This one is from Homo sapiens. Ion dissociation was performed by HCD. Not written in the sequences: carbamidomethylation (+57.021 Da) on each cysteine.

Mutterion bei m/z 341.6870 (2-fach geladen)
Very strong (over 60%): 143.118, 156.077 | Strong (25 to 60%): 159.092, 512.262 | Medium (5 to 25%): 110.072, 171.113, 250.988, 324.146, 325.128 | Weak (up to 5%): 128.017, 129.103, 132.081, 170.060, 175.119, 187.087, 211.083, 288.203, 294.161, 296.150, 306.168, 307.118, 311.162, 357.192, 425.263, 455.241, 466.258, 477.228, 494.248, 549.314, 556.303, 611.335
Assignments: {"y1 +H": 156.077, "y3 +IW": 455.241, "y4 +G": 512.262, "y5 +V": 611.335, "y5++": 306.168, "b2 +AV": 171.113, "y2-H2O": 324.146, "y4-H2O": 494.248, "a2": 143.118, "int. GIW": 357.192, "Imm-H": 110.072, "Imm-W": 159.092}
Top candidate: AVGIWH
Reliability: 0.90
Molecular formula: C33H47N9O7; Error: -0.6 ppm; Backbone bonds with an ion: 4 of 5; Source protein: Large ribosomal subunit protein eL43 (RPL37A, P61513); Protein's organism: Homo sapiens; Neutral mass: 681.359 Da